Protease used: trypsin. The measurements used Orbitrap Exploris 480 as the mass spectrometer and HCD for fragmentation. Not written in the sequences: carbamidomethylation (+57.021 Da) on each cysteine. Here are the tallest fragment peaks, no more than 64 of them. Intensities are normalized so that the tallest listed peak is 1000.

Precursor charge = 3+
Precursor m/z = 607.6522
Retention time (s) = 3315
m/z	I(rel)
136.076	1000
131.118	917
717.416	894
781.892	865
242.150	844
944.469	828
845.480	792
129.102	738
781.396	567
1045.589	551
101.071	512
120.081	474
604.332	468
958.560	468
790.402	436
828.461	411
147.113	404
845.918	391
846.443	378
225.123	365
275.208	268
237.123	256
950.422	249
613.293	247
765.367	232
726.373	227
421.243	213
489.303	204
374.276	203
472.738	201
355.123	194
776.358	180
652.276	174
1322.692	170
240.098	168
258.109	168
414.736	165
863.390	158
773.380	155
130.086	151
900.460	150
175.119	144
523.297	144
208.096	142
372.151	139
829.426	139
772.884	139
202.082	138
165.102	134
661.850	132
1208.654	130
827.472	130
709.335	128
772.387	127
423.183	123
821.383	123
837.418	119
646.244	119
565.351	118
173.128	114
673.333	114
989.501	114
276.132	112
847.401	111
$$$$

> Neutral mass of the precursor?
1819.935 Da = 3 × (m/z − 1.00728).

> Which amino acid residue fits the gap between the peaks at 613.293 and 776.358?
The gap comes to 163.065. The residue that fits is tyrosine (Y), residue mass 163.063.

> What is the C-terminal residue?
Lysine, written K.

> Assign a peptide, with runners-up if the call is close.
  LQQENYSLQLDDVKK (confident)

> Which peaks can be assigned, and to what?
101.071 [immonium Q], 129.102 [y1-H2O], 130.086 [y1-NH3], 136.076 [immonium Y], 147.113 [y1], 225.123 [b2-NH3], 240.098 [int QE-H2O], 242.150 [b2], 258.109 [int QE], 275.208 [y2], 372.151 [int QEN], 374.276 [y3], 489.303 [y4], 523.297 [y9 2+], 604.332 [y5], 613.293 [b5], 661.850 [y11 2+], 717.416 [y6], 726.373 [y12 2+], 776.358 [b6], 781.396 [y13-H2O 2+], 781.892 [y13-NH3 2+], 790.402 [y13 2+], 845.480 [y7], 845.918 [y14-NH3 2+], 863.390 [b7], 958.560 [y8], 1045.589 [y9], 1208.654 [y10], 1322.692 [y11]